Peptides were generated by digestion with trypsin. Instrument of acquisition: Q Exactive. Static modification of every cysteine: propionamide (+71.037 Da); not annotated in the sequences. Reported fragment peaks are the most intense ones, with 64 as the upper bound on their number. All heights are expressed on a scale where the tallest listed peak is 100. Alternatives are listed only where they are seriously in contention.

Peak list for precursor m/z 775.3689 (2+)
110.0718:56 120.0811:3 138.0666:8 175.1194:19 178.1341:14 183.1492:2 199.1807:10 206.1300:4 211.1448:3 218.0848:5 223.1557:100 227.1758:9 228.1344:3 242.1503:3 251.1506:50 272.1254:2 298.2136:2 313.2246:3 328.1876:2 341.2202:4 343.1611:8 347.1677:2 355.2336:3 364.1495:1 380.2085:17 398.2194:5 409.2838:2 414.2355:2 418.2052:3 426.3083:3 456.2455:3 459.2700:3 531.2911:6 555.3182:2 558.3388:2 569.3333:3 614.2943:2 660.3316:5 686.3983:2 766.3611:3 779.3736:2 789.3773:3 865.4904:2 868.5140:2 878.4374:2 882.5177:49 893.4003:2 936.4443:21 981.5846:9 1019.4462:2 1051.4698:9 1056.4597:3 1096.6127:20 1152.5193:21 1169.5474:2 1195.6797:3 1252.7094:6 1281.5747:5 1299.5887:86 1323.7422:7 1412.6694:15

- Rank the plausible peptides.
  1) HIFTDFEELAGDR, probability 99%

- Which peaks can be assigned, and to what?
  imm(H) at 110.0718, imm(F) at 120.0811, y1 at 175.1194, a2 at 223.1557, LAG internal at 242.1503, b2 at 251.1506, y3 at 347.1677, FTD internal at 364.1495, b3-H2O at 380.2085, b3 at 398.2194, y4 at 418.2052, y5 at 531.2911, b5 at 614.2943, y6 at 660.3316, precursor-H2O²⁺ at 766.3611, y7 at 789.3773, y8 at 936.4443, b8 at 1019.4462, y9 at 1051.4698, y10 at 1152.5193, y11-H2O at 1281.5747, y11 at 1299.5887, y12 at 1412.6694
Likely also present: LLAGVDVPVQVGGGIR (2+), giving b2 at 227.1758, b3 at 298.2136, b4 at 355.2336, y5 at 459.2700, y6 at 558.3388, b6 at 569.3333, y7 at 686.3983, y9 at 882.5177, y10 at 981.5846, y11 at 1096.6127, y12 at 1195.6797, y13 at 1252.7094, y14 at 1323.7422